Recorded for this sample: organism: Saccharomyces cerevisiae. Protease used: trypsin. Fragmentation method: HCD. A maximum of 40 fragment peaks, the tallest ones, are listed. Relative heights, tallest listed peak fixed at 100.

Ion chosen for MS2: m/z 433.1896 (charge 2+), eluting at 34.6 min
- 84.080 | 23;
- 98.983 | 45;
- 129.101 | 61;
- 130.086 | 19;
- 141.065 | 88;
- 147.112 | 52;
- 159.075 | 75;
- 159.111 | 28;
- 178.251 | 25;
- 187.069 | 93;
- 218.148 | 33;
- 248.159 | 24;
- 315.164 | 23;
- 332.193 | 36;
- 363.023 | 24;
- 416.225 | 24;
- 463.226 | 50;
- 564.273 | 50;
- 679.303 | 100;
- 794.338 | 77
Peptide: ADDTMNAK
Chance of being right: 99%
Mods: none
Chemical formula: C33H56N10O15S
Theoretical neutral mass: 864.3647 Da
Precursor error: -0.1 ppm
Explained intensity: 73%
Backbone bonds with an ion: 7 of 7
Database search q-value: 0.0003
Measured neutral mass: 864.365 Da
Residues the ladder does not order: none
Assigned peaks:
| m/z | ion |
|---|---|
| 147.112 | y1 |
| 218.148 | y2 |
| 332.193 | y3 |
| 463.226 | y4 |
| 564.273 | y5 |
| 679.303 | y6 |
| 794.338 | y7 |
| 187.069 | b2 |
| 129.101 | y1-H2O |
| 130.086 | y1-NH3 |
| 315.164 | y3-NH3 |
| 159.075 | a2 |
| 84.080 | immonium K-NH3 |